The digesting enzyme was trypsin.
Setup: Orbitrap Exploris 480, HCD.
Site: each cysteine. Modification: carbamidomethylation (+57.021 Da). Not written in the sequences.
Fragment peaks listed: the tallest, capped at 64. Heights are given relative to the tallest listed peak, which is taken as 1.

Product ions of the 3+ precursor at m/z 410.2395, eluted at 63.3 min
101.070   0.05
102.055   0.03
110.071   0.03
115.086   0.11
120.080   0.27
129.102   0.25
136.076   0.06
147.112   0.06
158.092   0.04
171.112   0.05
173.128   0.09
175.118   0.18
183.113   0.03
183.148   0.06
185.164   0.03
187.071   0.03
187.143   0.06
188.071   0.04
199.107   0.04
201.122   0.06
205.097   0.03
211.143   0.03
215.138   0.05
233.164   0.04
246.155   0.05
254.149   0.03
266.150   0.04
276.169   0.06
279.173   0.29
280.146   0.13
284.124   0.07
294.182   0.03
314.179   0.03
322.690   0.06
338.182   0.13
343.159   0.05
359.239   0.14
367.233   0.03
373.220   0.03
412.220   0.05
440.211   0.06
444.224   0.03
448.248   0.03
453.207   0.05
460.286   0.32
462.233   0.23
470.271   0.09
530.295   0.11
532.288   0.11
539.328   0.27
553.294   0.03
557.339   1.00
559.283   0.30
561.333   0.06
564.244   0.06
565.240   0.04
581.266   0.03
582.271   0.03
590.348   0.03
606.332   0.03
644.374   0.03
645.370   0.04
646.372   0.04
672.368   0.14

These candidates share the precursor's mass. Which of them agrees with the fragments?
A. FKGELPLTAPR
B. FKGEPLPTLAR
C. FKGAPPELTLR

Option B: FKGEPLPTLAR. The matched b and y ions number 6 for A, 11 for B and 2 for C.

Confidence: 99%
Peak annotations: 175.118 (y1); 246.155 (y2); 359.239 (y3); 460.286 (y4); 557.339 (y5); 279.173 (y5^2); 276.169 (b2); 462.233 (b4); 559.283 (b5); 280.146 (b5^2); 672.368 (b6); 158.092 (y1-NH3); 539.328 (y5-H2O); 444.224 (b4-H2O); 644.374 (a6); 171.112 (int PT-CO); 183.148 (int PL-CO); 187.071 (int GE); 187.143 (int TL-CO); 199.107 (int PT); 211.143 (int PL); 215.138 (int TL); 284.124 (int GEP); 412.220 (int KGEP); 102.055 (imm E); 120.080 (imm F)